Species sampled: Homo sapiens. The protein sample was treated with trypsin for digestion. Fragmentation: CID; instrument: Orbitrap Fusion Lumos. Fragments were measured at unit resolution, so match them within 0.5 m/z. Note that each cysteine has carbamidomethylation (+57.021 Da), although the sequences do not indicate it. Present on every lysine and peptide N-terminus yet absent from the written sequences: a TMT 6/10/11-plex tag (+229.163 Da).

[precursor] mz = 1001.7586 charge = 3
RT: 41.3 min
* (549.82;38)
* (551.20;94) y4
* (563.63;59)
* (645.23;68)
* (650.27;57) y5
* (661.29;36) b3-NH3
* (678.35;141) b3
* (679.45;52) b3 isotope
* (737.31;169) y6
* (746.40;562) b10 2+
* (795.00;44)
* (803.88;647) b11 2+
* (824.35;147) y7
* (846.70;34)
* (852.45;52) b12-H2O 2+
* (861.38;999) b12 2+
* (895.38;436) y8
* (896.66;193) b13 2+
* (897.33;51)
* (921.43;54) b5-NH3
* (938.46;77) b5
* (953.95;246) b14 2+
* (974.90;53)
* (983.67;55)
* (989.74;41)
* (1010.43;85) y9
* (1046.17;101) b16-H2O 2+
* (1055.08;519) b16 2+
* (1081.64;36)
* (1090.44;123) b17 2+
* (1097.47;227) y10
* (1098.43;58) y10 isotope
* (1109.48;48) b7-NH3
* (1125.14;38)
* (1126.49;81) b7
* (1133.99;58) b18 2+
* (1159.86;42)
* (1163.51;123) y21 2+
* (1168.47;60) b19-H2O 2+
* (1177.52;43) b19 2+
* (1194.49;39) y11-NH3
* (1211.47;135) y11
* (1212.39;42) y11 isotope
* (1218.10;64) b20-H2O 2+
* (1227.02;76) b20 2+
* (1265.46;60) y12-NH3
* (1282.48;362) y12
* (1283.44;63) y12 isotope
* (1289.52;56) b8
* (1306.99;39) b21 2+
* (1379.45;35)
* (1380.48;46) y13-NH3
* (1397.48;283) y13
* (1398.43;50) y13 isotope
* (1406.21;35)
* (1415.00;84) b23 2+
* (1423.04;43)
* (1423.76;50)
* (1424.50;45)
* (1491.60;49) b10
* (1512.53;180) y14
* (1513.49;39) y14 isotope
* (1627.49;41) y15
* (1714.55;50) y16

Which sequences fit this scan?
RYEPYGMYSDDDANSDASSVCSER (0.99)